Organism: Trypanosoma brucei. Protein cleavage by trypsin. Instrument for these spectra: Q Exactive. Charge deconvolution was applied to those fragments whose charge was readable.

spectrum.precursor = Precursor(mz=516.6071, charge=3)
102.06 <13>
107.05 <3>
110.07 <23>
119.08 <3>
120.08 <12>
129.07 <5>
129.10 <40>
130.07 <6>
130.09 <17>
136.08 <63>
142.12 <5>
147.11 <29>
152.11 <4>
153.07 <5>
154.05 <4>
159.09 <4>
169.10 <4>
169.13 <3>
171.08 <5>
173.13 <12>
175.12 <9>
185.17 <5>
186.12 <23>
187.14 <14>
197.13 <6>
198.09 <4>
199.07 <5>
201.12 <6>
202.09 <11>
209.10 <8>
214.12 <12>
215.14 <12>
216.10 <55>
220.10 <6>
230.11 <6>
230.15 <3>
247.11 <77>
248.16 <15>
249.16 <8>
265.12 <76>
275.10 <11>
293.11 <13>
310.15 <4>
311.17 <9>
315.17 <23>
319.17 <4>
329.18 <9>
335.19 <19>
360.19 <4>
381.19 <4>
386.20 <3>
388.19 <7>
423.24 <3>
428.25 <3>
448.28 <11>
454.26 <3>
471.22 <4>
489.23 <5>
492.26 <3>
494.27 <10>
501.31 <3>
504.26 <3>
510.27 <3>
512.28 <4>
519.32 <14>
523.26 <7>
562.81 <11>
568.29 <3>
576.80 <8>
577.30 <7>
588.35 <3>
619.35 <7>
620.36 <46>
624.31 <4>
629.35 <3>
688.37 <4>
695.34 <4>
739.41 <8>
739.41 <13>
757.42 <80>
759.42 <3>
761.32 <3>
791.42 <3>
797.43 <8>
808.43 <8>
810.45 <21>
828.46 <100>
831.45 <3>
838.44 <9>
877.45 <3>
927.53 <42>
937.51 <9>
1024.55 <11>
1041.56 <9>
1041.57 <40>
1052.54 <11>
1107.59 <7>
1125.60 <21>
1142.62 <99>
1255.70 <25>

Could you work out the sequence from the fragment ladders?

Charge 3+ and m/z 516.6071 put the neutral mass of the precursor at 1546.799 Da.

Here is the y series, read from the C-terminus and starting from water plus a proton (19.018):
y1 147.11: +128.09 = K
y2 248.16: +101.05 = T
y3 335.19: +87.03 = S
y4 448.28: +113.09 = L/I
y5 519.32: +71.04 = A
y6 620.36: +101.04 = T
y7 757.42: +137.06 = H
y8 828.46: +71.04 = A
y9 927.53: +99.07 = V
y10 1041.57: +114.04 = N
y11 1142.62: +101.05 = T
y12 1255.70: +113.08 = L/I
From the last y ion up to MH+: 292.11 = a gap (could be E + Y, in either order)

From these steps alone: [gap 292.11]LTNVAHTALSTK. Each L may be isoleucine.

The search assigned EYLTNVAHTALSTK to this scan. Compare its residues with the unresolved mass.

292.11 Da is EY, whose residues add up to 292.106.
The whole peptide comes to 1546.799 Da, against 1546.799 measured.

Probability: 99%
Peak labels: a(1) 102.06; immonium H 110.07; y(1)-H2O 129.10; y(1)-NH3 130.09; immonium Y 136.08; y(1) 147.11; int(LS-CO) 173.13; int(NV-CO) 186.12; int(LT-CO) 187.14; int(LT-H2O) 197.13; int(TN-H2O) 198.09; int(LS) 201.12; int(AH) 209.10; int(NV) 214.12; int(LT) 215.14; int(TN) 216.10; y(2)-H2O 230.15; y(2) 248.16; a(2) 265.12; b(2)-H2O 275.10; b(2) 293.11; int(AHT) 310.15; int(LTN-H2O) 311.17; int(TNV) 315.17; int(LTN) 329.18; y(3) 335.19; int(AHTA) 381.19; int(TNVA) 386.20; b(3)-H2O 388.19; int(HTAL) 423.24; int(LTNV) 428.25; y(4) 448.28; b(4)-H2O 489.23; y(10)-H2O 2+ 512.28; y(5) 519.32; y(11)-H2O 2+ 562.81; y(12)-H2O 2+ 619.35; y(6) 620.36; y(7)-H2O 739.41; y(7) 757.42; y(8)-H2O 810.45; y(8) 828.46; y(9) 927.53; y(10)-NH3 1024.55; y(10) 1041.57; y(11)-NH3 1125.60; y(11) 1142.62; y(12) 1255.70